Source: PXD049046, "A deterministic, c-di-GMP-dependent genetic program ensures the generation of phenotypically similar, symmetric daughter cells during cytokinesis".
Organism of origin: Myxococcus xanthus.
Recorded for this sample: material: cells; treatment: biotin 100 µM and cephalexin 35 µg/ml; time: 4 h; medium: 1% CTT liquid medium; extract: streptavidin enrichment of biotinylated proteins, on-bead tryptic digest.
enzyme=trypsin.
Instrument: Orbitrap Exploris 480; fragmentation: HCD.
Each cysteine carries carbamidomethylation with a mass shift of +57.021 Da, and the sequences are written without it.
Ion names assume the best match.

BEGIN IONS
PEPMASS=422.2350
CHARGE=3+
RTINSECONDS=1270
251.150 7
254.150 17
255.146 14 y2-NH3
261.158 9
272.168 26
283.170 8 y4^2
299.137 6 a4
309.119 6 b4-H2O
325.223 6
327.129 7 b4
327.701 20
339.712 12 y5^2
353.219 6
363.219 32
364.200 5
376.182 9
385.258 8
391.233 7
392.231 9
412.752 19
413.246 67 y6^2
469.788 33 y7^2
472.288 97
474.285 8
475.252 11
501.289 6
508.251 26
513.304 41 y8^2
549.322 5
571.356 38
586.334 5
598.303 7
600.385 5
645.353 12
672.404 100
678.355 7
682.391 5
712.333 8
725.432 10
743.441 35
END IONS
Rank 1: [Gln->pyro-Glu]-QGASLFIHRPR - 99%
Mods: cyclisation to pyroglutamate on the N-terminus | Chemical formula: C57H89N19O14 | Matched intensity: 25% | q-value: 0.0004 | Neutral mass: 1263.683 Da | Order taken from the database: Q1-A3, H8-R11
Probable second peptide in the scan: VATVSLPR/2 at m/z 421.76, with y3 385.26, y4 472.29, y5 571.36, y6 672.40, y7 743.44